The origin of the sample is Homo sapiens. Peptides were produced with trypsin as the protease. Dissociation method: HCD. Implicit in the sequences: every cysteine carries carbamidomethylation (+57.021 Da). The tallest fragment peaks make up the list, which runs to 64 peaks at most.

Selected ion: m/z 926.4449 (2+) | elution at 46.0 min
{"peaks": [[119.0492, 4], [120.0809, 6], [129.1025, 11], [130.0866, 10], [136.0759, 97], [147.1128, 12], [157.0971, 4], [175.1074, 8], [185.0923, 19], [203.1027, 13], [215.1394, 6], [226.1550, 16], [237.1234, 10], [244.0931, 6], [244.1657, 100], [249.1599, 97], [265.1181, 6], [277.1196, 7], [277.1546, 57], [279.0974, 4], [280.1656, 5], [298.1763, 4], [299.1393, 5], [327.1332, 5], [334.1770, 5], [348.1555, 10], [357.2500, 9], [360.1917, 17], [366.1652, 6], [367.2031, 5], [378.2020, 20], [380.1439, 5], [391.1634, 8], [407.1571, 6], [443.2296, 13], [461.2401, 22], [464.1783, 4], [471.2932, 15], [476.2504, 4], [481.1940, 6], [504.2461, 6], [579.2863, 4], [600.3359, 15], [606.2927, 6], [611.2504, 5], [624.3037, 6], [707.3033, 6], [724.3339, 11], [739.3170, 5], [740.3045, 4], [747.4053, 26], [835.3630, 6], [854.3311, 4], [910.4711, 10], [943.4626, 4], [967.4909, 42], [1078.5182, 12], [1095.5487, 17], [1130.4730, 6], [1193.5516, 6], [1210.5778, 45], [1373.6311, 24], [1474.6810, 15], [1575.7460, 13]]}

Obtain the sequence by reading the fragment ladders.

The 2+ precursor ion, m/z 926.4449, has neutral mass 1850.875 Da.

y ladder, starting at 19.018 for water plus a proton, read from the C-terminus:
y1 147.1128: +128.0950 = K
y2 244.1657: +97.0529 = P
y3 357.2500: +113.0843 = L/I
y4 471.2932: +114.0432 = N
y5 600.3359: +129.0427 = E
y6 747.4053: +147.0694 = F
y7 910.4711: +163.0658 = Y
y8 967.4909: +57.0198 = G
y9 1095.5487: +128.0578 = Q
y10 1210.5778: +115.0291 = tentatively D
y11 1373.6311: +163.0533 = Y
y12 1474.6810: +101.0499 = T
y13 1575.7460: +101.0650 = T
End of the y ladder to MH+: 276.14 = a gap consistent with L/I + Y

b series, read from the N-terminus, starting from a proton (1.007):
b2 277.1546: +276.1473 = a gap consistent with L/I + Y
b3 378.2020: +101.0474 = T

From these steps alone: {276.1473}TTY{115.0291}QGYFENLPK. L stands for leucine or isoleucine, which have the same mass.

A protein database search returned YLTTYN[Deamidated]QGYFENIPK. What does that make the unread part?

YL weighs 276.147, for the gap of 276.1473.
N[Deamidated] weighs 115.027, for the gap of 115.0291.
Its calculated mass is 1850.873 Da, and the precursor gives 1850.875.

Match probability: 98%
Annotated peaks:
| m/z | ion |
|---|---|
| 120.08 | F immonium |
| 129.10 | y(1)-H2O |
| 130.09 | y(1)-NH3 |
| 136.08 | Y immonium |
| 147.11 | y(1) |
| 175.11 | int TT-CO |
| 185.09 | int TT-H2O |
| 203.10 | int TT |
| 215.14 | int LT |
| 226.16 | y(2)-H2O |
| 237.12 | int TY-CO |
| 244.09 | int N[Deamidated]Q |
| 244.17 | y(2) |
| 249.16 | a(2) |
| 265.12 | int TY |
| 277.12 | int FE |
| 277.15 | b(2) |
| 279.10 | int YN[Deamidated] |
| 348.16 | int TTY-H2O |
| 357.25 | y(3) |
| 360.19 | b(3)-H2O |
| 366.17 | int TTY |
| 378.20 | b(3) |
| 380.14 | int TYN[Deamidated] |
| 391.16 | int FEN |
| 407.16 | int YN[Deamidated]Q |
| 461.24 | b(4)-H2O |
| 464.18 | int YN[Deamidated]QG |
| 471.29 | y(4) |
| 481.19 | int TTYN[Deamidated] |
| 504.25 | int FENI |
| 600.34 | y(5) |
| 624.30 | b(5)-H2O |
| 747.41 | y(6) |
| 910.47 | y(7) |
| 967.49 | y(8) |
| 1078.52 | y(9)-NH3 |
| 1095.55 | y(9) |
| 1193.55 | y(10)-NH3 |
| 1210.58 | y(10) |
| 1373.63 | y(11) |
| 1474.68 | y(12) |
| 1575.75 | y(13) |